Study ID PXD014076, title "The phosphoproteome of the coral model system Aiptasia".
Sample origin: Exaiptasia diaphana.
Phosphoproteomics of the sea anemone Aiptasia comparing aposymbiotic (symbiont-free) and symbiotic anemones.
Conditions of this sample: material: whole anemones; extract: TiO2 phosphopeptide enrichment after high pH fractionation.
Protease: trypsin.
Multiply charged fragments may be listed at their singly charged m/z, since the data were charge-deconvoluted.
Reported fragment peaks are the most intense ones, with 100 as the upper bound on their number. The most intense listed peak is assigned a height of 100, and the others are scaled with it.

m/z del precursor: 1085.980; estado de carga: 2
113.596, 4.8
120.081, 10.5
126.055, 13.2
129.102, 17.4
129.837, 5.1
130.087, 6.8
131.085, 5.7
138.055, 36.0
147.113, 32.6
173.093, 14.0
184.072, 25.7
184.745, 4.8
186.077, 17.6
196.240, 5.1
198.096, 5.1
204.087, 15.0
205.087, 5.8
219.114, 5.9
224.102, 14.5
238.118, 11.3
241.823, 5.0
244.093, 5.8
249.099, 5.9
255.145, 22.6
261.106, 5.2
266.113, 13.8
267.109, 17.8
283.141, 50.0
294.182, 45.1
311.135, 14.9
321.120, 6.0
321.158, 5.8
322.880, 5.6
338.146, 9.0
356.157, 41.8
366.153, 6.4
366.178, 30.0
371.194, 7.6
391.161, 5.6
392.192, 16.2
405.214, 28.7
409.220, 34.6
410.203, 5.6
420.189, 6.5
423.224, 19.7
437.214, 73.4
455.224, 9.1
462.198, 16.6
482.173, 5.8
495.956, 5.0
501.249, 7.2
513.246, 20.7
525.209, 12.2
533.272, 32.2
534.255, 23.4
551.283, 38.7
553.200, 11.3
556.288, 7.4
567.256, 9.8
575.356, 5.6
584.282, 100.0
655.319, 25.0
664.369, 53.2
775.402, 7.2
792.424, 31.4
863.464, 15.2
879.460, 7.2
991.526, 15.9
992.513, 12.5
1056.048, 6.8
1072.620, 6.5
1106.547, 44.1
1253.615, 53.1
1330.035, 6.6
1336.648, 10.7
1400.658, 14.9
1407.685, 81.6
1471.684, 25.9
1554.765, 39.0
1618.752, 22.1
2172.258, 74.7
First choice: ATS(+79.97)NVFAM(+15.99)FDQAQIQEFK
How sure: near certain
Chemical formula: C93H140N23O33PS; Bond coverage: 14 of 17; Neutral mass: 2169.945 Da; Order taken from the database: A1-T2, S3-V5
Assignments: y1 +K at 147.113, y2 +F at 294.182, y3 +E at 423.224, y4 +Q at 551.283, y5 +I at 664.369, y6 +Q at 792.424, y7 +A at 863.464, y8 +Q at 991.526, y9 +D at 1106.547, y10 +F at 1253.615, y11 +M(+15.99) at 1400.658, y12 +A at 1471.684, y13 +F at 1618.752, b2 +AT at 173.093, b5 +S(+79.97)NV at 553.200, y1-H2O at 129.102, y1-NH3 at 130.087, y3-H2O at 405.214, y4-H2O at 533.272, y4-NH3 at 534.255, y6-NH3 at 775.402, y11-CH4SO at 1336.648, y12-CH4SO at 1407.685, y13-CH4SO at 1554.765, b4-H3PO4 at 356.157, b5-H3PO4 at 455.224, a5 at 525.209, int. IQE at 371.194, int. FDQ at 391.161, int. FDQA at 462.198, imm. F at 120.081